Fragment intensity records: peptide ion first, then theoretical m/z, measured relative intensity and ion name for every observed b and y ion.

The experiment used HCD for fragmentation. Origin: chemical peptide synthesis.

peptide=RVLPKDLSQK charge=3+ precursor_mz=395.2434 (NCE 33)
147.1128	117	y1
256.1768	235	b2
275.1714	45	y2
297.7079	13	b5^2
355.2214	157	b6^2
362.2034	187	y3
369.2609	999	b3
408.2347	20	y7^2
411.7634	39	b7^2
455.2794	21	b8^2
464.7767	14	y8^2
466.3136	32	b4
475.2875	125	y4
590.3144	255	y5
594.4086	63	b5
709.4355	122	b6
718.4094	75	y6
815.4622	21	y7
822.5196	9	b7

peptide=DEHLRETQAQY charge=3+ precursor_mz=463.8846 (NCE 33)
182.0812	999	y1
245.0768	29	b2
248.1135	29	b4^2
310.1397	22	y2
326.1641	20	b5^2
381.1768	24	y3
382.1357	151	b3
390.6854	41	b6^2
441.2092	210	b7^2
448.2170	14	y7^2
495.2198	27	b4
505.2385	664	b8^2
509.2354	17	y4
540.7571	307	b9^2
604.7864	24	b10^2
651.3209	38	b5
780.3635	34	b6
881.4112	129	b7
1009.4697	106	b8
1080.5068	107	b9

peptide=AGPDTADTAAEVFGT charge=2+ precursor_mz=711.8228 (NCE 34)
120.0655	758	y1
129.0659	91	b2
177.0870	652	y2
226.1186	181	b3
324.1554	457	y3
341.1456	642	b4
442.1932	517	b5
513.2303	470	b6
628.2573	351	b7
729.3050	396	b8
800.3421	597	b9
871.3792	615	b10
1000.4218	999	b11
1099.4902	276	b12

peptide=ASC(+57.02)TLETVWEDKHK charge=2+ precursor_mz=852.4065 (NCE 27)
284.1717	299	y2
412.2667	332	y3
420.1548	128	b4
527.2936	114	y4
533.2388	302	b5
656.3362	315	y5
662.2814	102	b6
763.3291	168	b7
773.3719	500	y12^2
779.3538	271	b13^2
816.8879	342	y13^2
842.4155	999	y6
941.4839	370	y7
1042.5316	732	y8
1171.5742	752	y9
1284.6583	452	y10
1385.7059	336	y11

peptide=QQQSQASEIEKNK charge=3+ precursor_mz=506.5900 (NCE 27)
147.1128	42	y1
195.1290	14	y3^2
257.1244	111	b2
259.6503	11	y4^2
261.1557	71	y2
316.1923	91	y5^2
380.7136	55	y6^2
385.1830	20	b3
389.2507	87	y3
424.2296	318	y7^2
459.7482	487	y8^2
472.2150	31	b4
518.2933	213	y4
523.7775	195	y9^2
567.2935	999	y10^2
600.2736	52	b5
631.3228	548	y11^2
671.3107	38	b6
686.3286	65	b12^2
695.3521	61	y12^2
758.3428	8	b7
760.4199	141	y6
847.4520	206	y7
887.3854	15	b8
918.4891	107	y8
1046.5476	9	y9

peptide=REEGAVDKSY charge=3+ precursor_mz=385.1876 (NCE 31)
182.0812	252	y1
236.6112	10	b4^2
269.1132	86	y2
286.1510	159	b2
306.1554	44	y5^2
397.2082	144	y3
415.1936	262	b3
472.2150	999	b4
486.7409	35	b9^2
512.2351	458	y4
543.2521	810	b5
611.3035	136	y5
642.3206	19	b6
682.3406	14	y6
757.3475	26	b7

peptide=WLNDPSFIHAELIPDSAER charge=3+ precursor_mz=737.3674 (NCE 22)
175.1190	17	y1
300.1707	338	b2
337.6588	127	y6^2
394.2009	17	y7^2
414.2136	81	b3
462.2307	40	y4
529.2405	149	b4
555.7720	23	b9^2
577.2576	9	y5
591.2905	8	b10^2
619.3122	62	y11^2
655.8118	46	b11^2
674.3104	420	y6
675.8542	31	y12^2
712.3539	65	b12^2
749.3884	15	y13^2
768.8959	93	b13^2
787.3945	49	y7
792.9045	24	y14^2
841.4308	576	y15^2
898.9443	195	y16^2
900.4785	62	y8
955.9658	999	y17^2
973.4778	14	b8
1012.5078	163	y18^2
1029.5211	28	y9
1100.5582	29	y10
1237.6172	40	y11
1310.6165	9	b11
1350.7012	8	y12
1536.7845	10	b13

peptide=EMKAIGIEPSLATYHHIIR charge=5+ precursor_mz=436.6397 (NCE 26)
175.1190	111	y1
269.6766	112	y4^2
280.1609	21	y6^3
288.2030	54	y2
337.5225	18	y8^3
338.2061	213	y5^2
401.2871	98	y3
404.2279	17	y10^3
419.7378	132	y6^2
436.5788	999	y11^3
470.2616	362	y7^2
505.7802	687	y8^2
538.3460	283	y4
562.3222	335	y9^2
573.3065	18	b5
605.8382	482	y10^2
630.3279	25	b6
654.3646	94	y11^2
675.4049	147	y5
838.4683	29	y6
872.4546	51	b8
939.5159	26	y7
1010.5530	16	y8

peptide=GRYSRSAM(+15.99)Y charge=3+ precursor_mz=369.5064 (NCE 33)
182.0812	174	y1
214.1299	81	b2
310.6668	289	b5^2
329.1166	27	y2
354.1828	522	b6^2
377.1932	26	b3
389.7014	999	b7^2
463.2191	82	b8^2
464.2252	36	b4
620.3263	34	b5
778.3954	65	b7